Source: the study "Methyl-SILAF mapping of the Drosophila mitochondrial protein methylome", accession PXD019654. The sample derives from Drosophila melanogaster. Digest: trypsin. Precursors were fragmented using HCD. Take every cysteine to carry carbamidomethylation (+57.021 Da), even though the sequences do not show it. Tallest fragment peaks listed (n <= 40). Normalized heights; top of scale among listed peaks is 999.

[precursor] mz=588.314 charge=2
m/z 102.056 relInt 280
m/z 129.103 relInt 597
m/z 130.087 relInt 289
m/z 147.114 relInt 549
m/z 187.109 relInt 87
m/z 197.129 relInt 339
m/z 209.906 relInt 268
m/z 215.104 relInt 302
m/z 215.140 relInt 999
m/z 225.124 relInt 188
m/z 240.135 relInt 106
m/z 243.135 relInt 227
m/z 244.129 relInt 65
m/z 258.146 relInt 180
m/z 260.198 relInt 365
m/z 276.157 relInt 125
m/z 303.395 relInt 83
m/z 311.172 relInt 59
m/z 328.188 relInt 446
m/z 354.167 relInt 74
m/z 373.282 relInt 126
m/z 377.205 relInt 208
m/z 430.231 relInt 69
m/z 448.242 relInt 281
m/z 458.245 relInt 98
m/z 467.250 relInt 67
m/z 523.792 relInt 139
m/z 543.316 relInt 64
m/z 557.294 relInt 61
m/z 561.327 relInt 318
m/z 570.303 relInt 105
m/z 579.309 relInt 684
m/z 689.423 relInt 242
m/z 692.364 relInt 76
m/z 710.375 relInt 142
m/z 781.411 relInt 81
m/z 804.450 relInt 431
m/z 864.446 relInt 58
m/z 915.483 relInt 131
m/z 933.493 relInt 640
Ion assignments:
215.140	a2
579.309	parent-H2O^2
933.493	y8
129.103	y1-H2O
147.114	y1
804.450	y7
561.327	y5
130.087	y1-NH3
448.242	y4
102.056	a1
689.423	y6
243.135	b2
377.205	y3
225.124	b2-H2O
258.146	y2-H2O
710.375	b6-H2O
523.792	y9^2
915.483	y8-H2O
276.157	y2
458.245	y8-H2O^2
781.411	b7-H2O
354.167	b3-H2O
430.231	y4-H2O
467.250	y8^2
244.129	int. DK
543.316	y5-H2O
Hits: {"ELEDKLATEK": 0.99}
Formula: C50H86N12O20; Calculated monoisotopic mass: 1174.6081 Da; Explained intensity: 74%; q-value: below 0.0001; Protein: MICOS complex subunit Mic60 (Mitofilin, P91928); Precursor neutral mass: 1174.613 Da; Residues the ladder does not order: none